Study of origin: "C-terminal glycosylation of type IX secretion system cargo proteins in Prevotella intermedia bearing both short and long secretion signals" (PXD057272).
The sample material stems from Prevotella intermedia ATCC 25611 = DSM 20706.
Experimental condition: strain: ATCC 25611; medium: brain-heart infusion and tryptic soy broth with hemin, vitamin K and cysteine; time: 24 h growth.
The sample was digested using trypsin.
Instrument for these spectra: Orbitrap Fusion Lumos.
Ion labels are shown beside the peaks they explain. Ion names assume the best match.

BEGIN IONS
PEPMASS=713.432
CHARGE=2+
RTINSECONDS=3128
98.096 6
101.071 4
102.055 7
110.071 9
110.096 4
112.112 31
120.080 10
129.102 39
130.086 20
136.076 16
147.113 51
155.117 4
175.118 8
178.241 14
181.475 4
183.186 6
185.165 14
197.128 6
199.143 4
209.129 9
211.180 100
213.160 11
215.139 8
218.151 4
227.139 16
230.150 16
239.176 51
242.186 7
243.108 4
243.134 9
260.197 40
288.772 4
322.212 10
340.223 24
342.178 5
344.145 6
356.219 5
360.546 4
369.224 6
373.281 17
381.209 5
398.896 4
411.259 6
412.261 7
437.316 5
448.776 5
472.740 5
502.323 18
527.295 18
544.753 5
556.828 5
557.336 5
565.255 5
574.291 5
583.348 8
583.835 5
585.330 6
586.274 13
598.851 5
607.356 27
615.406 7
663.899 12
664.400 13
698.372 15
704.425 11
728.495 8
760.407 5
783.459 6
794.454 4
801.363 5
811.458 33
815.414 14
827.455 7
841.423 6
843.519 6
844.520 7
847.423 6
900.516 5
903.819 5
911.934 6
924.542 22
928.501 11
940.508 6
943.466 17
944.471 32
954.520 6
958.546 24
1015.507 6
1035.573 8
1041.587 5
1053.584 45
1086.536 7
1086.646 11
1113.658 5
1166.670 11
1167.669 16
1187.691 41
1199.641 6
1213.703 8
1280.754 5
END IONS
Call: no peptide assigned
Neutral mass: 1424.849 Da